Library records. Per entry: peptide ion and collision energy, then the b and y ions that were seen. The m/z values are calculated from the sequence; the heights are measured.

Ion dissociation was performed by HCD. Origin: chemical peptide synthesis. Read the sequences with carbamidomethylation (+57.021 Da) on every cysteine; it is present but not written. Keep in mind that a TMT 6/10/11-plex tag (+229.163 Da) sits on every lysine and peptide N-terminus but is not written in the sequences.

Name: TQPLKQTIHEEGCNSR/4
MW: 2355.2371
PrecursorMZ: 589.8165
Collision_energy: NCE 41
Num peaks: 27
175.119 33 y1
262.151 7 y2
331.218 18 b1
376.194 7 y3
459.276 98 b2
494.699 18 y8++
502.645 3 b9+++
513.839 81 b5++
536.225 6 y4
545.659 7 b10+++
556.329 4 b3
577.869 68 b6++
588.673 4 b11+++
593.246 56 y5
628.392 100 b7++
633.330 4 y14+++
669.413 15 b4
684.934 31 b8++
722.289 61 y6
728.049 3 b15+++
753.464 4 b9++
844.423 5 y12++
851.331 74 y7
949.491 4 y14++
988.390 47 y8
1101.474 5 y9
1202.522 4 y10

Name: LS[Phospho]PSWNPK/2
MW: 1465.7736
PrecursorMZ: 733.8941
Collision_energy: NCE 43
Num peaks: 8
343.254 31 b1
376.276 26 y1
473.328 100 y2
510.253 1 b2
587.371 12 y3
773.451 5 y4
860.483 2 y5
957.536 5 y6

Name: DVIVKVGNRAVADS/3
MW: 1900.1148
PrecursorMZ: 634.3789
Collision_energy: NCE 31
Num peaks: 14
221.077 29 y2
345.197 86 b1
444.266 29 b2
507.342 100 b5++
556.876 86 b6++
585.387 29 b7++
623.359 29 y10++
642.408 29 b8++
656.418 14 b4
672.893 29 y11++
729.435 29 y12++
778.970 57 y13++
789.385 29 y8
888.453 14 y9